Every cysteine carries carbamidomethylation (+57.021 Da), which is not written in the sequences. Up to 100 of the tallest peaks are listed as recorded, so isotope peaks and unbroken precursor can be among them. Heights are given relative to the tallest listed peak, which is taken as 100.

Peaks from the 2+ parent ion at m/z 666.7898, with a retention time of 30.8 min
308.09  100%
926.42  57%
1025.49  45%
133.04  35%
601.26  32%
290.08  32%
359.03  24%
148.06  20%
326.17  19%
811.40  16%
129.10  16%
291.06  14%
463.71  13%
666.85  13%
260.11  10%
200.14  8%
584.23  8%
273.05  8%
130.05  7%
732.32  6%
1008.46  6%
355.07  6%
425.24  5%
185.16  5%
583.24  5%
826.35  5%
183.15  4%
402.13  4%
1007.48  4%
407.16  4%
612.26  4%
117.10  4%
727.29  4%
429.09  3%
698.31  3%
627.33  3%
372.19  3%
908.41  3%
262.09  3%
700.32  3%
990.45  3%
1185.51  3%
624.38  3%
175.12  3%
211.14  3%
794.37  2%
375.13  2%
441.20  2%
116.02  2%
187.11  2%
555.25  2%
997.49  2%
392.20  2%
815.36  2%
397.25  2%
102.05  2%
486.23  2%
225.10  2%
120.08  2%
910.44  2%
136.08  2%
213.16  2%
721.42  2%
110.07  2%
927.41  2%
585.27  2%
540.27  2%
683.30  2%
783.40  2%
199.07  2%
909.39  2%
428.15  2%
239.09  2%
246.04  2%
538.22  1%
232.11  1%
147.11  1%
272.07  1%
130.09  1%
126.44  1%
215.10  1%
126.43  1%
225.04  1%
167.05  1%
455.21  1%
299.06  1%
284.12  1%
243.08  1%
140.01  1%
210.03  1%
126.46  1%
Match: AKGDNDPLDVCE
Estimated probability: 99%
Other candidates: n/a
Molecular formula: C53H85N15O23S
Calculated mass: 1331.5663 Da
Precursor error: -1.0 ppm
Share of listed intensity explained: 73%
Bonds covered: 9 of 11
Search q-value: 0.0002
Protein: Inorganic pyrophosphatase (SMACR_00229, A0A8S9A903)
Residues: 204-215
Specificity: one end was not made by the enzyme
Order not fixed by the main ion series: A1-K2, G3-D4
Identified fragments:
m/z 102.05: E immonium
m/z 130.05: y1-H2O
m/z 133.04: C(cam) immonium
m/z 148.06: y1
m/z 183.15: internal PL-CO
m/z 187.11: internal DV-CO
m/z 200.14: b2
m/z 211.14: internal PL
m/z 215.10: internal DV
m/z 232.11: internal VC-CO
m/z 260.11: internal VC
m/z 290.08: y2-H2O
m/z 308.09: y2
m/z 326.17: internal DPL
m/z 372.19: b4
m/z 375.13: internal DVC
m/z 402.13: internal GDND
m/z 407.16: y3
m/z 425.24: internal PLDV
m/z 441.20: internal DPLD
m/z 455.21: b9-NH3 2+
m/z 463.71: b9 2+
m/z 486.23: b5
m/z 583.24: b6-H2O
m/z 584.23: b6-NH3
m/z 601.26: b6
m/z 698.31: b7
m/z 732.32: y6
m/z 783.40: a8
m/z 794.37: b8-NH3
m/z 811.40: b8
m/z 908.41: b9-H2O
m/z 909.39: b9-NH3
m/z 926.42: b9
m/z 1007.48: b10-H2O
m/z 1008.46: b10-NH3
m/z 1025.49: b10
m/z 1185.51: b11

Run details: Species of origin: Sordaria macrospora. Experimental condition: strain: R19027 (wild type); genotype: wild type; genome: PRJNA391581; material: mycelium; time: 7 days; medium: BMM liquid medium; method: trypsin digestion, pH 8. Cleavage enzyme: trypsin.